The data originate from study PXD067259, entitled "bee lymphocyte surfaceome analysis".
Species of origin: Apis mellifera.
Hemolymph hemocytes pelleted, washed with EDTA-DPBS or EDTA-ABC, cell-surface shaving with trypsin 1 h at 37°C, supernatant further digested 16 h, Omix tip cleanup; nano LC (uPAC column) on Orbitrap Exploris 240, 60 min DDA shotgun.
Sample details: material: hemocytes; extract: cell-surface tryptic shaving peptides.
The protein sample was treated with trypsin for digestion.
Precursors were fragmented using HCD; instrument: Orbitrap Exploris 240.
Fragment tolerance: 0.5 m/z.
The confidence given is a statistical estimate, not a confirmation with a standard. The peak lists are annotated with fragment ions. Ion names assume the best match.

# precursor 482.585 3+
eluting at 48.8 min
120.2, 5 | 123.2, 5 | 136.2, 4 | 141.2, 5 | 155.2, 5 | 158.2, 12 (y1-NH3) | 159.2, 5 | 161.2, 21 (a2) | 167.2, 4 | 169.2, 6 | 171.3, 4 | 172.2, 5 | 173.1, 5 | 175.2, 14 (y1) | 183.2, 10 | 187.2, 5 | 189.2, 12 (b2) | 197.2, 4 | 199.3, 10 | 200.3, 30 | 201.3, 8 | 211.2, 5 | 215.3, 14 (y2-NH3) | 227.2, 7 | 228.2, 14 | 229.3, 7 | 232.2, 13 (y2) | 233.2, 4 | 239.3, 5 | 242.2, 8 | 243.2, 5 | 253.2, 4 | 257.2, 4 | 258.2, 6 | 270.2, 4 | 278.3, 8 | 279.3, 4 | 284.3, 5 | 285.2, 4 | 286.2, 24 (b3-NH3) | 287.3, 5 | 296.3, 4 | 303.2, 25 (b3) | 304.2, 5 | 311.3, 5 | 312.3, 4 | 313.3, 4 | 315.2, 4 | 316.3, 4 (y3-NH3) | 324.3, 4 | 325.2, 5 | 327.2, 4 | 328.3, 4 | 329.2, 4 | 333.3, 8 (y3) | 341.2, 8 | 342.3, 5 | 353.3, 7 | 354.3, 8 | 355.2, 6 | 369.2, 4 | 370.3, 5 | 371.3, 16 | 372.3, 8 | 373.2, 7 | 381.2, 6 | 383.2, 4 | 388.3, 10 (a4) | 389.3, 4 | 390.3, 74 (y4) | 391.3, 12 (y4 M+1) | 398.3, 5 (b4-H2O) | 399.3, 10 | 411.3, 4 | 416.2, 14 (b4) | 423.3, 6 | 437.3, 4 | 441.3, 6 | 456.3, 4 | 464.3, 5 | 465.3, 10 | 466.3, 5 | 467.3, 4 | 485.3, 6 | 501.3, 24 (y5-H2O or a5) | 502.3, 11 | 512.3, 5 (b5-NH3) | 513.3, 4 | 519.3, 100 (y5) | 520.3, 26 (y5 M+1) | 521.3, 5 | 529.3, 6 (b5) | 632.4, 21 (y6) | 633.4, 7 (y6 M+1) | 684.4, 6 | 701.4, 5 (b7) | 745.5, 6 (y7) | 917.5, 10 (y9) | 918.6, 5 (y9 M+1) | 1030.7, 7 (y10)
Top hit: GMNILGDLIEGTGR
Posterior probability: 99%
Other candidates: none
Formula: C60H104N18O21S; Monoisotopic mass: 1444.7344 Da; Share of listed intensity explained: 52%; Backbone bonds with an ion: 11 of 13; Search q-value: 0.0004; Protein: Hexamerin 110 (Hex110, A0A7M6UMR7); Protein positions: 374-387; Termini: one end was not made by the enzyme; Residues the ladder does not order: G1-M2, G6-D7